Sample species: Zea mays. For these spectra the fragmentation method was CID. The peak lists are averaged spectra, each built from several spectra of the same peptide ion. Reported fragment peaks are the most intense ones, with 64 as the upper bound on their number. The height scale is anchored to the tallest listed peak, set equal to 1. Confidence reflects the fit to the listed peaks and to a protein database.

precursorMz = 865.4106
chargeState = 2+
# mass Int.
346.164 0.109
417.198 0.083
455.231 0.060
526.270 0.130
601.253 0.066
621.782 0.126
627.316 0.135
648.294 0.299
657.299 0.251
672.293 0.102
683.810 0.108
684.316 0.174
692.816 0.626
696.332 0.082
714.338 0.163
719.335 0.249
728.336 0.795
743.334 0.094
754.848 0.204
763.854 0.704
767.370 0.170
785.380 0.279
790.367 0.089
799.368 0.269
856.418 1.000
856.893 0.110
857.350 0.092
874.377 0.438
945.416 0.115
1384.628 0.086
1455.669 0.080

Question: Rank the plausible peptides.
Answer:
  AHVFATSAAPSDSAAAAAN (99%)

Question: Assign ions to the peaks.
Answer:
y4: 346.164
y5: 417.198
b4: 455.231
b5: 526.270
b13^2: 621.782
b6: 627.316
b14-H2O^2: 648.294
b14^2: 657.299
y8-H2O: 672.293
b15-H2O^2: 683.810
b15-H2O^2 M+1: 684.316
b15^2: 692.816
b7-H2O: 696.332
b7: 714.338
b16-H2O^2: 719.335
b16^2: 728.336
b17-H2O^2: 754.848
b17^2: 763.854
b8-H2O: 767.370
b8: 785.380
b18-H2O^2: 790.367
b18^2: 799.368
b9: 856.418
p-NH3^2: 856.893
y10-NH3: 857.350
y10: 874.377
y11: 945.416
b15: 1384.628
b16: 1455.669